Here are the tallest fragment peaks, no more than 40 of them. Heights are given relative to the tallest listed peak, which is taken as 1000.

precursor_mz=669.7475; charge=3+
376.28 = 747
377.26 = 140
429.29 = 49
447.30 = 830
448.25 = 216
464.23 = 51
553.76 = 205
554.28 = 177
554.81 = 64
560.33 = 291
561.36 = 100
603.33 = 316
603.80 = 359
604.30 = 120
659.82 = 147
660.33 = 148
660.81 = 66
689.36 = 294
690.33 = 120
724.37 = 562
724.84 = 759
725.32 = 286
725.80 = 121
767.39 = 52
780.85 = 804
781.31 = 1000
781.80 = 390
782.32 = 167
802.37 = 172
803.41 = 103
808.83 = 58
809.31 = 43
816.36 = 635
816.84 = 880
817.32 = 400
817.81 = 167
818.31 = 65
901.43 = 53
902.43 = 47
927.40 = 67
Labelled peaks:
- y1, 376.28
- y2, 447.30
- y3, 560.33
- y4, 689.36
- y5, 802.37
- y6, 901.43
- b8²⁺, 553.76
- b9²⁺, 603.80
- b10²⁺, 660.33
- b11²⁺, 724.84
- b12²⁺, 781.31
- b13²⁺, 816.84
- y2-H2O, 429.29
- y1 M+1, 377.26
- y2 M+1, 448.25
- y3 M+1, 561.36
- y4 M+1, 690.33
- y5 M+1, 803.41
First choice: [TMT6plex]-AEILHEIAVLELAK[TMT6plex]
Chance of being right: 90%
Modified residues: a TMT 6/10/11-plex tag on the N-terminus and a TMT 6/10/11-plex tag on K14 | Elemental formula: C87[13C]8H161N19[15N]2O25 | Error: +1.3 ppm | Intensity explained: 57% | Bond coverage: 6 of 13 | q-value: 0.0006 | Source protein: Serine/threonine-protein kinase 17B (STK17B, O94768) | Residues: 75-88 | Taxon: Homo sapiens | Observed mass: 2006.221 Da | Residues the ladder does not order: A1-A8

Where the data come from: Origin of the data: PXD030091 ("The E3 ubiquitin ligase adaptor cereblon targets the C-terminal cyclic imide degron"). Organisms in this study: Homo sapiens and Bos taurus. The sample: strain: MM.1S; material: cultured cells; extract: tryptic peptides, high-pH reversed-phase fraction; fraction: 14. Protease: trypsin. Fragmentation by CID; spectra measured on Orbitrap Fusion Lumos. Expect fragment mass errors of up to 0.5 m/z.